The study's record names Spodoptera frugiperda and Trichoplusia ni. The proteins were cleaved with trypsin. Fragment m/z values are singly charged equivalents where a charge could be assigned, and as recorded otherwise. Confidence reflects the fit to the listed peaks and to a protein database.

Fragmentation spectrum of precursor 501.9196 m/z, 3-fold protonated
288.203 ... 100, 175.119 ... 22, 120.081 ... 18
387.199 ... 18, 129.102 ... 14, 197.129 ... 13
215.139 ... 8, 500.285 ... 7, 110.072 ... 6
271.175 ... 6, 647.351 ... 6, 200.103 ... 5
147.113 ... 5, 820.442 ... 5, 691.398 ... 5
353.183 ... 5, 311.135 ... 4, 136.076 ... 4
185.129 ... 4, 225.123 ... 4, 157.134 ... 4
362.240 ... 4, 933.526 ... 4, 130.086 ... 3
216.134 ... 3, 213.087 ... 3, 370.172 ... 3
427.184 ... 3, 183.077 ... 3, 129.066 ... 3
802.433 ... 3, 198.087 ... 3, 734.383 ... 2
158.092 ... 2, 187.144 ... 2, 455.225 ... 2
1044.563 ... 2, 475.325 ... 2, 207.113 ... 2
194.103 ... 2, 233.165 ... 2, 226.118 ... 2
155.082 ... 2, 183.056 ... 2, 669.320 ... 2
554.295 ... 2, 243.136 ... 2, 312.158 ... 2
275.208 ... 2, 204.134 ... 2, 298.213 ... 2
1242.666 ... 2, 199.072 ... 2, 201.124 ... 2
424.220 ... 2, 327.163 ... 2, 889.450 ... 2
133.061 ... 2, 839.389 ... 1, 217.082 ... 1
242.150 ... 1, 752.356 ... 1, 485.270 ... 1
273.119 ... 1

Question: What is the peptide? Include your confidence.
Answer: KNPDVDTSFLPDR
Confidence: 99%

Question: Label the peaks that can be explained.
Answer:
y_1: 175.119
imm F: 120.081
y_3: 387.199
y_4: 500.285
y_5: 647.351
y_3-NH3: 370.172
PDVD internal: 427.184
y_6: 734.383
y_1-NH3: 158.092
b_4: 455.225
y_3^2: 194.103
b_2-NH3: 226.118
b_6: 669.320
b_5: 554.295
PDV internal: 312.158
b_8-H2O: 839.389
b_7-H2O: 752.356
y_2-NH3: 273.119